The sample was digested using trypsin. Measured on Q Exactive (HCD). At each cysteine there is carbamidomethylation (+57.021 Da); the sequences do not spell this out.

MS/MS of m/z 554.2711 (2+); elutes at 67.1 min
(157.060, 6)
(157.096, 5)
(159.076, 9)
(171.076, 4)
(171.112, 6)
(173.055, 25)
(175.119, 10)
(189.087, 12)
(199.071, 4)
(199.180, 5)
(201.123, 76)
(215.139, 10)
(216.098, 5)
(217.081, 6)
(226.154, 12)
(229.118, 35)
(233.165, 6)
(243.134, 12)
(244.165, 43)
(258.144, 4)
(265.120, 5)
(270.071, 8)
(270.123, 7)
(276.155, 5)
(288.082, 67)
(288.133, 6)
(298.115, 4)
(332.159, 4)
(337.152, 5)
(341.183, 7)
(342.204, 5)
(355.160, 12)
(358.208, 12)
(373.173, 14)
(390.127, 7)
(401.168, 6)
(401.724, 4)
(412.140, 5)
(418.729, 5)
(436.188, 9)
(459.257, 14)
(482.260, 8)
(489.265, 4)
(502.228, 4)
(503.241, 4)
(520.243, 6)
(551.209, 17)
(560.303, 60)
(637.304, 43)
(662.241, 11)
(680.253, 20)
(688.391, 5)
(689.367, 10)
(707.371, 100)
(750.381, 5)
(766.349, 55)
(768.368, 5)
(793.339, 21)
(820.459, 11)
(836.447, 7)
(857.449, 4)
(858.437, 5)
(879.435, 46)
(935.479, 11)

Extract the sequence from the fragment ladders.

The precursor ion (m/z 554.2711, charge 2+) has a neutral mass of 1106.528 Da.

y ladder, starting at 19.018 for water plus a proton, read from the C-terminus:
y2 244.165: +225.147 = perhaps K + P (order unknown)
y3 358.208: +114.043 = N
y4 459.257: +101.049 = T
y5 560.303: +101.046 = T
y6 707.371: +147.068 = F
y7 820.459: +113.088 = L/I
y8 935.479: +115.020 = D
Step from the final y ion to the whole peptide (MH+): 172.06 = perhaps D + G (order unknown)

With a proton (1.007) as the starting point, the b ladder from the N-terminus reads:
b2 173.055: +172.048 = perhaps D + G (order unknown)
b3 288.082: +115.027 = D
b4 401.168: +113.086 = L/I

Result: <172.048>DLFTTN<225.147>, incomplete where a mass is shown. Each L may be isoleucine.

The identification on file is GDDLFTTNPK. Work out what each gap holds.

172.048 = GD (calculated 172.048)
225.147 = PK (calculated 225.148)
Total: 1106.524 Da calculated, 1106.528 Da from the precursor.

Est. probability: 0.99
Assignments: 244.165 is y2; 358.208 is y3; 459.257 is y4; 560.303 is y5; 707.371 is y6; 820.459 is y7; 935.479 is y8; 173.055 is b2; 288.082 is b3; 401.168 is b4; 226.154 is y2-18; 341.183 is y3-17; 689.367 is y6-18; 401.724 is y7-18^2; 270.071 is b3-18; 373.173 is a4